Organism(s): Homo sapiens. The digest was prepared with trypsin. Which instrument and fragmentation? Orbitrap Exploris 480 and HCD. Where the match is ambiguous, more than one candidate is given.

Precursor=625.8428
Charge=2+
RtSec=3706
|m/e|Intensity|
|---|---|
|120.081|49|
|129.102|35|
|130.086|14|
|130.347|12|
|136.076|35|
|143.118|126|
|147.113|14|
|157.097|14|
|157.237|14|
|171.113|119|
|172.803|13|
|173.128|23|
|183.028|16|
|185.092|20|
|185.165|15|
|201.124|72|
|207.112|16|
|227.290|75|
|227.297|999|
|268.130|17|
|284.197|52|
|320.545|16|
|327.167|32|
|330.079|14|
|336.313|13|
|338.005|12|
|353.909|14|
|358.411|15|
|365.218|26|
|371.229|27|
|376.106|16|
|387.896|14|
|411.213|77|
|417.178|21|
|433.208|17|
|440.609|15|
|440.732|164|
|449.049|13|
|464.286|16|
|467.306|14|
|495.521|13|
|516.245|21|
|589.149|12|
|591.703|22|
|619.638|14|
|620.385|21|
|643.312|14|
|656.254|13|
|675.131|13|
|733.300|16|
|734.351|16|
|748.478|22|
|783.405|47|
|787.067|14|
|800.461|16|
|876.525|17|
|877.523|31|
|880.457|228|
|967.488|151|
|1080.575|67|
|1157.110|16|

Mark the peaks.
880.457 y8, 440.732 y8^2, 967.488 y9, 143.118 a2, 171.113 b2, 201.124 y2-NH3, 1080.575 y10, 284.197 b3, 120.081 F immonium, 783.405 y7, 129.102 y1-H2O, 371.229 b4, 365.218 y3, 417.178 PGFD internal, 516.245 PGFDV internal, 433.208 DVFA internal, 464.286 y4, 147.113 y1, 130.086 y1-NH3

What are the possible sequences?
1. AVISPGFDVFAK	99%

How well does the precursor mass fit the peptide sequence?
That is an error of +0.3 ppm, since the calculated m/z is 625.8426.

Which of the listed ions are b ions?
b2, b3 and b4.

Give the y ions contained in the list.
y1, y3, y4, y7, y8, y9 and y10.